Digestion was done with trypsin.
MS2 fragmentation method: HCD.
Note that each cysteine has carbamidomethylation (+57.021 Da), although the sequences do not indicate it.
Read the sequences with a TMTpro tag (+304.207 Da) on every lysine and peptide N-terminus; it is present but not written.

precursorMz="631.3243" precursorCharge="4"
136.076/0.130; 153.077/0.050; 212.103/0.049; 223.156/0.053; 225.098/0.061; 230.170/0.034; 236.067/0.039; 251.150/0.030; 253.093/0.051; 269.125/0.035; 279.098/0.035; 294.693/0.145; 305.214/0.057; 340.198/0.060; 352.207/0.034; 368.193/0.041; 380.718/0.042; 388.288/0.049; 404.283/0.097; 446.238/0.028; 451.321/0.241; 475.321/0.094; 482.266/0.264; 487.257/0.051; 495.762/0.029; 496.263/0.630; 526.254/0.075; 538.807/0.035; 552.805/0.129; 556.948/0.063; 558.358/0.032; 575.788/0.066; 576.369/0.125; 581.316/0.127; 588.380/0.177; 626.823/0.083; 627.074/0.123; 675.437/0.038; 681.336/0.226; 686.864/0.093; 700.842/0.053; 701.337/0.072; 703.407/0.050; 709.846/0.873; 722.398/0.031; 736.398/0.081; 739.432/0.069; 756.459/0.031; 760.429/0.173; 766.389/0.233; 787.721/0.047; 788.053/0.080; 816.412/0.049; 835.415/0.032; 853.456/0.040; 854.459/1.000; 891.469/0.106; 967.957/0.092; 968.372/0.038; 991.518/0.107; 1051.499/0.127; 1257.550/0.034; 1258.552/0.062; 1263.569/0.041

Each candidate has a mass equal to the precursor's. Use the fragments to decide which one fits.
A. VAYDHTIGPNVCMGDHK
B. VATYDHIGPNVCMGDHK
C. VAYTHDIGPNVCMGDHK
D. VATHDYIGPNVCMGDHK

Candidate B. Match counts for b and y ions: 25 for A, 29 for B, 26 for C and 26 for D.

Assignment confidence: confident
Peak annotations: 136.076: imm. Y | 212.103: int PN | 223.156: int HI-28 | 225.098: int DH-28 | 251.150: int HI | 253.093: int DH | 269.125: int GPN | 279.098: int YD | 294.693: y2^2 | 305.214: intact tag | 352.207: y3^2 | 368.193: int GPNV | 380.718: y4^2 | 404.283: b1 | 446.238: y5^2 | 451.321: y1 | 475.321: b2 | 487.257: b6-18^2 | 496.263: b6^2 | 526.254: y6^2 | 552.805: b7^2 | 556.948: y12^3 | 558.358: b3-18 | 575.788: y7^2 | 576.369: b3 | 581.316: b8^2 | 588.380: y2 | 626.823: parent-18^4 | 627.074: parent-17^4 | 681.336: y9^2 | 686.864: b10^2 | 700.842: y10-18^2 | 701.337: y10-17^2 | 703.407: y3 | 709.846: y10^2 | 736.398: b11^2 | 739.432: b4 | 760.429: y4 | 766.389: y11^2 | 816.412: b12^2 | 854.459: b5 | 891.469: y5 | 967.957: b15^2 | 991.518: b6 | 1051.499: y6